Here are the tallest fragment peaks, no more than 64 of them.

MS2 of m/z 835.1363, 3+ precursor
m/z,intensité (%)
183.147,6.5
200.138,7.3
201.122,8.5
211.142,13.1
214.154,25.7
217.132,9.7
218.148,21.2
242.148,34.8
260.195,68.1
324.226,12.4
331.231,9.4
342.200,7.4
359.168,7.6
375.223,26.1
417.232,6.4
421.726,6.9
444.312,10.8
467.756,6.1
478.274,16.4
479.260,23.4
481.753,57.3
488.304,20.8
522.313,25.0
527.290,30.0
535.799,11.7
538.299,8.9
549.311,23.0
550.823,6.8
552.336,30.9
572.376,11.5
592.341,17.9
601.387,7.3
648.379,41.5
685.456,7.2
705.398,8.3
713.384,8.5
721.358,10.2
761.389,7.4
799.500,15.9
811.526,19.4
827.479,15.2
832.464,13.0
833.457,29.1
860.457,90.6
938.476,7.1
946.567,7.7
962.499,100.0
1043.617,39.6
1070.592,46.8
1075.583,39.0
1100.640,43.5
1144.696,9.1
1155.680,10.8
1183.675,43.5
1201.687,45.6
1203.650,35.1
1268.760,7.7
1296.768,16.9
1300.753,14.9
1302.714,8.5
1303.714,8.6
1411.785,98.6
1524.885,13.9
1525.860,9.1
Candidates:
1. (+57.02)-AIVHAVGQELQVTGPFNLQLIAK (about even, 55%)
2. AIVH(+57.02)AVGQELQVTGPFNLQLIAK (less likely, 5%)
Same sequence; the site is what is uncertain.
Identified fragments (first sequence):
  200.138 y2-H2O
  201.122 y2-NH3
  214.154 a2
  218.148 y2
  242.148 b2
  331.231 y3
  359.168 int. PFN
  417.232 b8++
  444.312 y4
  478.274 b4
  481.753 b9++
  522.313 y9++
  538.299 b10++
  549.311 b5
  550.823 y10++
  572.376 y5
  592.341 y11-H2O++
  648.379 b6
  685.456 y6
  705.398 b7
  799.500 y7
  833.457 b8
  946.567 y8
  962.499 b9
  1043.617 y9
  1075.583 b10
  1100.640 y10
  1183.675 y11-H2O
  1201.687 y11
  1203.650 b11
  1300.753 y12
  1302.714 b12
  1303.714 b12 isotope
  1411.785 y13-NH3

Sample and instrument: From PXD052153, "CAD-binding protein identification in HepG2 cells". The sample comes from Homo sapiens. Anti-FLAG M2 agarose pull-down of FLAG-CAD from HepG2 cells, washed in ammonium bicarbonate, on-bead DTT/IAA reduction-alkylation and trypsin digestion, C18 cleanup; LC-MS/MS on Q Exactive. Recorded for this sample: strain: HepG2; material: cell lysate; genotype: stable expression of FLAG-tagged CAD; treatment: pull-down with bait FLAG-CAD; extract: anti-FLAG M2 affinity purification, on-bead tryptic digest. The peptides result from digestion with trypsin. The fragmentation method was HCD, and the measurements were made on Q Exactive.